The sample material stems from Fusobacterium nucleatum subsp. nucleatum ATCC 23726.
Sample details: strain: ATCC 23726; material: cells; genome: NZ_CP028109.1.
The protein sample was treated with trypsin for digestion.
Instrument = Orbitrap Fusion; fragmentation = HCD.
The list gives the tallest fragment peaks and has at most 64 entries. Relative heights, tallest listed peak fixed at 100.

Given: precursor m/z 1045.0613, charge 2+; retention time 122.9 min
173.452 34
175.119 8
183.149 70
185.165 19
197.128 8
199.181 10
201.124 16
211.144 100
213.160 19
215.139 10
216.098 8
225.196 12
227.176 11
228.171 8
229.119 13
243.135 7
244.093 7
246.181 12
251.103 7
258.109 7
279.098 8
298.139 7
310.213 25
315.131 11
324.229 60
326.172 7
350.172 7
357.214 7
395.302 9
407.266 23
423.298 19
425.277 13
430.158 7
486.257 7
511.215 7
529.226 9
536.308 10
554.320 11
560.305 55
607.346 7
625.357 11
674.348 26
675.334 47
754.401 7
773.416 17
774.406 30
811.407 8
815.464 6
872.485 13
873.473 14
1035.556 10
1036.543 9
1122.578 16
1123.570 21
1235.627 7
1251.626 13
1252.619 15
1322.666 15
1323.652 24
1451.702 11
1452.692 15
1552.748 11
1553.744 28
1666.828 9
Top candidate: VLPLLTEAESYVVNGQEVK as its M+1 isotope (prob. 85%) / other (prob. 15%)
Modifications: none
Matched intensity: 43%
Bonds covered: 14 of 18
Fragment ions:
y2: 246.18
y5: 560.31
y6: 674.35
y7: 773.42
y8: 872.49
y9: 1035.56
y10: 1122.58
y11: 1251.63
y12: 1322.67
y13: 1451.70
y14: 1552.75
b2: 213.16
b3: 310.21
b4: 423.30
y2-H2O: 228.17
y3-H2O: 357.21
y4-NH3: 486.26
a2: 185.17
a4: 395.30
internal-GQE: 315.13
internal-LPL: 324.23
internal-SYV: 350.17
internal-PLLT: 425.28
internal-PLLTE: 554.32
internal-PLLTEA: 625.36
y11 isotope: 1252.62
y14 isotope: 1553.74